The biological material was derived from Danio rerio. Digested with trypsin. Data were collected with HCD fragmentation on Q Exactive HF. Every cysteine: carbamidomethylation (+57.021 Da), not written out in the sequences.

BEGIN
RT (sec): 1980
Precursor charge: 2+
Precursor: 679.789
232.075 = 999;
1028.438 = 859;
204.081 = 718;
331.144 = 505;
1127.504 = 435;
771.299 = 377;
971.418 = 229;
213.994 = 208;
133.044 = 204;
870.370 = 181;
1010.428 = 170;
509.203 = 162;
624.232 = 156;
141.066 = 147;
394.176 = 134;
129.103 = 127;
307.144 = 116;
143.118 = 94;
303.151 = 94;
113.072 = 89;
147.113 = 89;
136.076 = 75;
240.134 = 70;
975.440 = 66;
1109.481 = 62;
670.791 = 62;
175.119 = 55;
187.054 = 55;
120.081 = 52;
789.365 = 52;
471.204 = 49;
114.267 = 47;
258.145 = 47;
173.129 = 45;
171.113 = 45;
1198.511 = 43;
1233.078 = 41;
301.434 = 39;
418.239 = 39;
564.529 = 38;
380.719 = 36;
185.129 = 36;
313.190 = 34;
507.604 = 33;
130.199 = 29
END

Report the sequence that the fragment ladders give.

For the precursor at m/z 679.789 in charge state 2+, the neutral mass is 1357.563 Da.

y ions, from the C-terminus, starting at water plus a proton (19.018):
y1 147.113: +128.095 = K
y2 307.144: +160.031 = C(+57.02)
y3 394.176: +87.032 = S
y4 509.203: +115.027 = D
y5 624.232: +115.029 = D
y6 771.299: +147.067 = F
y7 870.370: +99.071 = V
y8 971.418: +101.048 = T
y9 1028.438: +57.020 = G
y10 1127.504: +99.066 = V
Step from the last y ion to MH+: 231.07 = a gap that could be A + C(+57.02)

Reading from the N-terminal end, the b series starts at a proton (1.007):
b2 232.075: +231.068 = a gap that could be A + C(+57.02)
b3 331.144: +99.069 = V

Result: {231.068}VGTVFDDSCK, incomplete where a mass is shown.

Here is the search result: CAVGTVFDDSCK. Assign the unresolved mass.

231.068: C[+57.0215]A, 231.068 by calculation
Whole peptide: calculated 1357.564 Da, measured 1357.563.

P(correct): 99%
Peaks accounted for: 120.081 imm F; 129.103 y1-H2O; 133.044 a1; 143.118 internal AV-CO; 147.113 y1; 171.113 internal AV; 204.081 a2; 232.075 b2; 240.134 internal VGT-H2O; 258.145 internal VGT; 303.151 a3; 307.144 y2; 331.144 b3; 394.176 y3; 471.204 b5-H2O; 509.203 y4; 624.232 y5; 670.791 precursor-H2O^2; 771.299 y6; 870.370 y7; 971.418 y8; 1010.428 y9-H2O; 1028.438 y9; 1127.504 y10